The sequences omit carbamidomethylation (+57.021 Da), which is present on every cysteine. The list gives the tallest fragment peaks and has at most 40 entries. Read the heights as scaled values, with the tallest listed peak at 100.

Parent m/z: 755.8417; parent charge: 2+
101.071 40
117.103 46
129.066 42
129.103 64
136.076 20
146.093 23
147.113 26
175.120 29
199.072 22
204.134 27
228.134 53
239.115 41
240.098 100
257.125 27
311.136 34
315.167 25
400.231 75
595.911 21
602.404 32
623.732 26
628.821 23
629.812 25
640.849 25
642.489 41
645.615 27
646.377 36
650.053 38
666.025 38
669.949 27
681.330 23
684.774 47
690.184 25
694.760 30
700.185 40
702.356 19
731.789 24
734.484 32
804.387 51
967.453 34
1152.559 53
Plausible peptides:
1. QQATDYSQEQQGK | 90%
PTMs: none; Calculated monoisotopic mass: 1509.6696 Da; Mass error: -0.5 ppm; Intensity explained: 34%; Bond coverage: 5 of 12; Protein match: Zinc finger protein 40 (HIVEP1, P15822)
Ion assignments:
  101.071 a1+
  129.103 y1-H2O+
  136.076 immonium Y
  147.113 y1+
  204.134 y2+
  239.115 b2-H2O+
  240.098 b2-NH3+
  257.125 b2+
  311.136 b3-NH3+
  315.167 y3-NH3+
  804.387 y7+
  967.453 y8+

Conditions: The origin of the sample is Homo sapiens. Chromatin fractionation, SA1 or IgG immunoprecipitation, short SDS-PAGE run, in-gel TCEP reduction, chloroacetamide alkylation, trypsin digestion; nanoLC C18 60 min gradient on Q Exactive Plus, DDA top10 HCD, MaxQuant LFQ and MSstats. Experimental condition: strain: HCT116 RAD21-mAID-mClover OsTIR1; material: chromatin-bound protein immunoprecipitate. The proteins underwent trypsin digestion. Multiply charged fragments may be listed at their singly charged m/z, since the data were charge-deconvoluted.